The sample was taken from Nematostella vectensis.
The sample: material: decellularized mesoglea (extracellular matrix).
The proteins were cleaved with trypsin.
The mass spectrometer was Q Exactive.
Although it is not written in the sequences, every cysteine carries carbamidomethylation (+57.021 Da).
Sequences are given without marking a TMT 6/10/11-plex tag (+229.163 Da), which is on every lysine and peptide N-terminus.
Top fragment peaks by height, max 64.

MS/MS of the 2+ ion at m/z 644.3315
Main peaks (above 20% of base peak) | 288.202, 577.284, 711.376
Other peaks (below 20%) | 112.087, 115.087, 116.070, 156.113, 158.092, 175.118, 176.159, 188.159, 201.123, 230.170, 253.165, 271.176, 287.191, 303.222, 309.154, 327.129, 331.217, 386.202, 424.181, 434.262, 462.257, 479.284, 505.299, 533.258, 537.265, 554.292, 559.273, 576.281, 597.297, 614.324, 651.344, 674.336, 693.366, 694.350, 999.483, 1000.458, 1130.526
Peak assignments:
175.118: y(1) +R
288.202: y(2) +I
614.324: y(5) +PND
711.376: y(6) +P
331.217: b(1) +T
462.257: b(2) +M
577.284: b(3) +D
674.336: b(4) +P
1000.458: b(7) +PND
158.092: y(1)-NH3
271.176: y(2)-NH3
386.202: y(3)-NH3
597.297: y(5)-NH3
693.366: y(6)-H2O
694.350: y(6)-NH3
559.273: b(3)-H2O
303.222: a(1)
434.262: a(2)
309.154: internal-PPN
327.129: internal-PND
424.181: internal-DPPN
537.265: internal-PPNDI
112.087: immonium R-NH3
230.170: cleaved tag
Ranking:
1. TMDPPNDIR	near certain, 99%
Molecular formula: C51[13C]4H91N14[15N]O18S
Calculated mass: 1286.6492 Da
Error: -0.6 ppm
Intensity explained: 91%
Cleavages seen: 6 of 8
From protein: FAS1 domain-containing protein (NEMVEDRAFT_v1g238669, A7RJ38)
Neutral mass: 1286.648 Da
Specificity: one end was not made by the enzyme